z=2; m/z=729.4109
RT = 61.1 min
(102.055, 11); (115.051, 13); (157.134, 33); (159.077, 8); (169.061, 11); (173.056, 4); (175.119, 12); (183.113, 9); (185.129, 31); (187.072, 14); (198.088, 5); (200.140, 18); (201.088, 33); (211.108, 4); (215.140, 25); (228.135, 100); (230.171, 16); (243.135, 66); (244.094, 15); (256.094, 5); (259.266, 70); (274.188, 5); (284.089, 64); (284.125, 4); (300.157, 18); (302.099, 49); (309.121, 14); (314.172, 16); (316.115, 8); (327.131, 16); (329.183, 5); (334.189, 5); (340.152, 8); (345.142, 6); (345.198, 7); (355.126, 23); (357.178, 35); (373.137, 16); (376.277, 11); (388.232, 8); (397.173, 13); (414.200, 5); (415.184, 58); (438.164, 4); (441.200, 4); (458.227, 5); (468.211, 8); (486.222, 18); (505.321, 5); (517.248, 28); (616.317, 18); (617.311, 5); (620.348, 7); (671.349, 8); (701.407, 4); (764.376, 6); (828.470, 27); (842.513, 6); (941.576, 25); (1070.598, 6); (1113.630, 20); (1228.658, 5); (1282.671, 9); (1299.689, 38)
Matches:
#1 [+229.1629]-DGDVLVLENVR (prob. 0.90)
Mods: a TMT 6/10/11-plex tag on the N-terminus | Calculated mass: 1456.8088 Da | Cleavages seen: 7 of 10 | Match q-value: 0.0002
Peak assignments: 517.248 [b3] | 828.470 [b6] | 941.576 [y8] | 1113.630 [y10] | 616.317 [b4] | 230.171 [tag ion] | 175.119 [y1] | 102.055 [E immonium] | 388.232 [y3] | 345.198 [b1] | 842.513 [y7] | 1070.598 [b8] | 274.188 [y2]

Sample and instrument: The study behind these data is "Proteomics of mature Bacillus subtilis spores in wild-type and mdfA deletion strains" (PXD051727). Sample species: Bacillus subtilis PY79. Peptides were generated by digestion with trypsin. Acquired on Orbitrap Fusion.